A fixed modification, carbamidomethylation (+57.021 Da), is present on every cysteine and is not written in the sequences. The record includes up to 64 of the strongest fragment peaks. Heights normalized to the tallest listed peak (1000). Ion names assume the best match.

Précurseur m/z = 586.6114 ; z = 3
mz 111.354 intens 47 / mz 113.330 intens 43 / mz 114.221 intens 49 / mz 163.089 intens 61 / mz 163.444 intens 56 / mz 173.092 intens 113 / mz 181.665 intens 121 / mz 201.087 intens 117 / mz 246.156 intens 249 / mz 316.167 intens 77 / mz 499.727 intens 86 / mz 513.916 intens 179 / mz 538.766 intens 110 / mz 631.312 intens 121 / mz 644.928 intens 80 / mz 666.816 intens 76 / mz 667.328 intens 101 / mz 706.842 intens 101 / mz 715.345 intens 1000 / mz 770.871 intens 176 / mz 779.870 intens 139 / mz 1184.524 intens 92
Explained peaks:
a2	173.09
b2	201.09
y2	246.16
y5(2+)	316.17
y13(2+)	666.82
y14(2+)	715.35
Proposed sequence: AEQPAGQAGTTDNRDAR (prob. 90%)
Formula: C68H112N26O29
Calculated mass: 1756.8089 Da
Precursor error: +2.0 ppm
Share of listed intensity explained: 51%
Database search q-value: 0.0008
Taxon: Mycobacterium tuberculosis
Precursor neutral mass: 1756.812 Da
Stretches of unproven order: A1-E2, A5-D12, N13-D15, A16-R17

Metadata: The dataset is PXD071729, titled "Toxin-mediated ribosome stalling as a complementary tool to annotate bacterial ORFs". This one is from Mycobacterium tuberculosis H37Rv. Proteins were cut into peptides with trypsin. Instrument = Orbitrap Eclipse.